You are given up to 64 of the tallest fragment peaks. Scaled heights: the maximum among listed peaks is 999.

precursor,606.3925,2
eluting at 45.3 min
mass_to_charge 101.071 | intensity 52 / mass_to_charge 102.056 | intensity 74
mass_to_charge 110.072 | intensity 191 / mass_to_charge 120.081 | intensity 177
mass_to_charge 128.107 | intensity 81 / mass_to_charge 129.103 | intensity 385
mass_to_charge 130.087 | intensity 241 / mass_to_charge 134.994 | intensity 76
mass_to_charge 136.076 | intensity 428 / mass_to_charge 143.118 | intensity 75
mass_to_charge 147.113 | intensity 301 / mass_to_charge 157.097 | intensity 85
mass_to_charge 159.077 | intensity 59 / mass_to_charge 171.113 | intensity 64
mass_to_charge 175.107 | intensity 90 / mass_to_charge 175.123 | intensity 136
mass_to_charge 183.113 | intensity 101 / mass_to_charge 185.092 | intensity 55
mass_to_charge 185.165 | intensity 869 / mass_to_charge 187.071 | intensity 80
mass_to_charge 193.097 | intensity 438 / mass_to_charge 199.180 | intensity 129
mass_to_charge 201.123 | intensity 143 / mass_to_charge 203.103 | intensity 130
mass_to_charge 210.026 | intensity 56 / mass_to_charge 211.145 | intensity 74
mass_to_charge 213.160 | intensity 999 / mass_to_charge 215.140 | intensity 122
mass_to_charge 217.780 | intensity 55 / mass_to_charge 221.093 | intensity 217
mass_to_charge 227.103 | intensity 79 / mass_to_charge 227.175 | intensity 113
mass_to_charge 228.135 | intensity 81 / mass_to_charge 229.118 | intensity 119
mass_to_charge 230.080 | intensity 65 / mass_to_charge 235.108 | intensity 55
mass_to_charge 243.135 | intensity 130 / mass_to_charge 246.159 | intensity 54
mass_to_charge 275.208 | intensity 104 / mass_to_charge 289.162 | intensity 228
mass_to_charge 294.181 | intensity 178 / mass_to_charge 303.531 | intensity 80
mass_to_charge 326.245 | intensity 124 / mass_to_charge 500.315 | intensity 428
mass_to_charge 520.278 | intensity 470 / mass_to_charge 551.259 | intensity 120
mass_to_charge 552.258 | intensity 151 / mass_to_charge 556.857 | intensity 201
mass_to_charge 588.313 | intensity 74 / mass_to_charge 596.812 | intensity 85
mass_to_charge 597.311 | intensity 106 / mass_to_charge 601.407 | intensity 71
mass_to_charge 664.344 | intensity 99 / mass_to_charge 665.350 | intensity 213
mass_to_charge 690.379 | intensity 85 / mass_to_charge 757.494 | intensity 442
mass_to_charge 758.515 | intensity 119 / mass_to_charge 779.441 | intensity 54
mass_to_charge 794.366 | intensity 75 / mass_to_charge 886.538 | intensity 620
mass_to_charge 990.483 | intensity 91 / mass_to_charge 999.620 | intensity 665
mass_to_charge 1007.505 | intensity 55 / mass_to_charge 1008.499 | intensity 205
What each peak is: b2 = 213.160; a2 = 185.165; y9 = 999.620; y8 = 886.538; y7 = 757.494; y9(2+) = 500.315; y1-H2O = 129.103; y1 = 147.113; y1-NH3 = 130.087; y10(2+) = 556.857; internal IE = 243.135; internal LI-CO = 199.180; b3 = 326.245; internal IE-CO = 215.140; internal LI = 227.175; y2 = 275.208; internal GV = 157.097; internal NL = 228.135; internal EG = 187.071; immonium E = 102.056; y5 = 601.407; internal EG-CO = 159.077
Peptide: VLIEGVNLVKK (firm)
Formula: C56H102N14O15
Theoretical neutral mass: 1210.7649 Da
Precursor mass error: +4.6 ppm
Explained intensity: 53%

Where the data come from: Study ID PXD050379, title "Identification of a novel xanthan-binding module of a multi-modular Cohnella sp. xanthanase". Sample species: Cohnella sp. Conditions of this sample: strain: 56 VKM B-36720; genome: JAZDQE000000000; material: culture supernatant (secretome); extract: in-gel tryptic digest. Cleavage enzyme: trypsin. Instrument: Q Exactive HF; fragmentation: HCD.